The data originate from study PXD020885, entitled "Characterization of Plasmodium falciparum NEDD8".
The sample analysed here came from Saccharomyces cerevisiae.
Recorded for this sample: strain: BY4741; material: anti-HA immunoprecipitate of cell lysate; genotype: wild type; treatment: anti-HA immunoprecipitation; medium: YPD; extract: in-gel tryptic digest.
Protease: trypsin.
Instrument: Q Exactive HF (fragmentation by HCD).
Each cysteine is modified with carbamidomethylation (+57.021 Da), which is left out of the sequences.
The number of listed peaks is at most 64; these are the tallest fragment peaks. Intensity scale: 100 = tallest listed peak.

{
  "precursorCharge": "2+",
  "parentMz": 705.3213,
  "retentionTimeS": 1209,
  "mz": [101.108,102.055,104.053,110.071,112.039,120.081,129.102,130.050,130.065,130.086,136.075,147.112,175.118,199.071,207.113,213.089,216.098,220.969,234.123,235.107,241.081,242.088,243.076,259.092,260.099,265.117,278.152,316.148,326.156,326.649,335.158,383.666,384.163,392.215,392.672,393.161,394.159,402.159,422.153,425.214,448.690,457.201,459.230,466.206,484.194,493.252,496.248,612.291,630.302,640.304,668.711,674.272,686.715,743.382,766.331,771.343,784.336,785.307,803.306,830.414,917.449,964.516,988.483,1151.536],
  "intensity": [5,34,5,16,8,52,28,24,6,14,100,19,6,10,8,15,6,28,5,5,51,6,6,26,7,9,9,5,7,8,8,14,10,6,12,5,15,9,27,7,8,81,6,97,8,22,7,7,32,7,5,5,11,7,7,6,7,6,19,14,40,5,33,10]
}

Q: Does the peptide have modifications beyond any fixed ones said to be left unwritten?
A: Yes. On the peptide: acetylation on the N-terminus.

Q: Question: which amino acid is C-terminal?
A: Lysine, symbol K.

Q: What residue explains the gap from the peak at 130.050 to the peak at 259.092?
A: Observed 129.042, residue mass 129.043, matched to glutamate (E).

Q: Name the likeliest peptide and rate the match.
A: (+42.01)-SEYASSIHSQMK
Certainty: 99%

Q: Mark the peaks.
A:
y1 147.112
y2 278.152
y5 630.302
y6 743.382
y7 830.414
y8 917.449
y8 2+ 459.230
y9 988.483
y10 1151.536
b1 130.050
b2 259.092
b3 422.153
y1-H2O 129.102
y1-NH3 130.086
y5-H2O 612.291
b2-H2O 241.081
a1 102.055
a3 394.159
internal-YA-CO 207.113
internal-SQ 216.098
internal-YA 235.107
internal-SSIH 425.214
internal-HSQM 484.194
K immonium 101.108
M immonium 104.053
H immonium 110.071
Y immonium 136.075

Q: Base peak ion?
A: m/z 136.075 is labelled Y immonium, which refers to the immonium ion of tyrosine.

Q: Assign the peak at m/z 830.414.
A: For m/z 830.414, the assignment is y7: the last 7 residues (SIHSQMK), charge 1+.

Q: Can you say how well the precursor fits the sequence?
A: Error -0.9 ppm vs. calculated m/z 705.3219.